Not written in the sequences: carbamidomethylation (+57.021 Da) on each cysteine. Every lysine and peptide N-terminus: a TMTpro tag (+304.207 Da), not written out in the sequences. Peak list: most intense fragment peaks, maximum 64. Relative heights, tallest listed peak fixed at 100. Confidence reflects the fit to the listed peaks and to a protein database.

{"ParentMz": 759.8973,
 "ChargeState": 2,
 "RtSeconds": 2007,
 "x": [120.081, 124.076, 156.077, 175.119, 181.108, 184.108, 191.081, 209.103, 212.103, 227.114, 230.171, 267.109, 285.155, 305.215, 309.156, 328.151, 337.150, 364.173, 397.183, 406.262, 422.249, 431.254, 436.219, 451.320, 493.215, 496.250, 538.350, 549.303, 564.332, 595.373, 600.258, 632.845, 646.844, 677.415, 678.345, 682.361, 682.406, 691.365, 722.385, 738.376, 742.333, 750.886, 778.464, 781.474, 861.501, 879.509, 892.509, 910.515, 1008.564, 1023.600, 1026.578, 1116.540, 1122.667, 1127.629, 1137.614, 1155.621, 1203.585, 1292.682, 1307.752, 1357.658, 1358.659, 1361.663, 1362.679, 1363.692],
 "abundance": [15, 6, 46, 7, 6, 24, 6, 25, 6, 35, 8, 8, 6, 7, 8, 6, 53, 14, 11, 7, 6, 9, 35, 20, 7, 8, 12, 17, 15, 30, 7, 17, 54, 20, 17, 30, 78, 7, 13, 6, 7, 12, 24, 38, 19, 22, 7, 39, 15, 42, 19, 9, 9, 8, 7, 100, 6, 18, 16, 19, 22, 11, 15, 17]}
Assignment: TGTITTFEHAH (high, 99%)
Modified residues: only the fixed ones
Formula: C61[13C]7H104N16[15N]2O21
Calculated monoisotopic mass: 1517.7799 Da
Error: +0.1 ppm
Intensity explained: 43%
Bond coverage: 9 of 10
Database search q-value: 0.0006
Source protein: Elongation factor 2 (Eef2, P58252)
Location: 482-492
Cleavage: one end was not made by the enzyme
Stretches of unproven order: G2-T3
Annotated peaks:
120.081 F immonium
156.077 y1
209.103 y2-H2O
227.114 y2
267.109 int EH
305.215 whole tag
364.173 y3
406.262 b1
493.215 y4
564.332 b3
646.844 b9++
677.415 b4
682.361 b10++
750.886 parent-H2O++
778.464 b5
861.501 b6-H2O
879.509 b6
1008.564 b7-H2O
1026.578 b7
1127.629 a8
1137.614 b8-H2O
1155.621 b8
1292.682 b9

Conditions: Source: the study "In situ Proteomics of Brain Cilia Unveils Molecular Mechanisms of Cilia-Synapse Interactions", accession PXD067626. Species sampled: Mus musculus. Streptavidin bead enrichment of biotinylated proteins, on-bead trypsin digestion, TMTpro labelling, pooling, high-pH reversed-phase fractionation (6 or 12 fractions); nanoLC on Accucore C18 with FAIMS on Orbitrap Exploris 480 or Ascend, HCD MS2. The sample: extract: streptavidin-enriched biotinylated proteins; fraction: fraction 4. The proteins were cleaved with trypsin. How were the ions fragmented? By HCD.